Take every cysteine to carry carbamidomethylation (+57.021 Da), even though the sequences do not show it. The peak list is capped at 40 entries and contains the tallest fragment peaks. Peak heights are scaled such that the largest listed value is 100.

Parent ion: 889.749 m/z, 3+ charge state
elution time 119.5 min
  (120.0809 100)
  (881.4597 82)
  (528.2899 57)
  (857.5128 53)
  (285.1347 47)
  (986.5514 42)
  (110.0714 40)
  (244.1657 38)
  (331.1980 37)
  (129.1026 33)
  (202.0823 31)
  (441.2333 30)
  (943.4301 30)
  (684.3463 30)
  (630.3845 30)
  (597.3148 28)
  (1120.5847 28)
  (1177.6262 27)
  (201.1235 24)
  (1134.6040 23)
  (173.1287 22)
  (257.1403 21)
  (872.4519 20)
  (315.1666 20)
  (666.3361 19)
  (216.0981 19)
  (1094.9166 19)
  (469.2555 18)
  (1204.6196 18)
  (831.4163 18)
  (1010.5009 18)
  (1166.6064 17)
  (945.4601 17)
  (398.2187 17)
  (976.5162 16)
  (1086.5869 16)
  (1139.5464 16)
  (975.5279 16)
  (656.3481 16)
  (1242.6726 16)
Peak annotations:
y(4) 528.2899
y(5) 656.3481
y(7) 881.4597
y(7)(2+) 441.2333
y(8) 1010.5009
y(9) 1139.5464
y(16)(2+) 943.4301
immonium F 120.0809
Likeliest peptide: GIFGMIYPGCPSTFEEPQQPQQR
Chance of being right: 0.90
Modified residues: only the fixed ones
Cleavages seen: 6 of 22
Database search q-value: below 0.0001
Precursor neutral mass: 2666.225 Da
Order not fixed by the main ion series: G1-Y7, P8-F14, P17-Q18, P20-R23
Likely interfering peptide: HFLAQSFNTNEDIAEKLQSPDDERKQIVTVEGGLSVISPK [z=5] - y(2) 244.1657, b(2) 285.1347, y(3) 331.1980, b(3) 398.2187, b(4) 469.2555, b(5) 597.3148, y(6) 630.3845, b(6) 684.3463, b(7) 831.4163, y(9) 857.5128, b(8) 945.4601, y(10) 986.5514

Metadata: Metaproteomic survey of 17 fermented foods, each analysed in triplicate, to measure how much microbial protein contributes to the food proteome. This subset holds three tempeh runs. The sample: material: tempeh; extract: SDS lysate, S-Trap tryptic peptides. Cleaved with trypsin. Spectra were acquired by HCD fragmentation; the instrument was Orbitrap Exploris 480.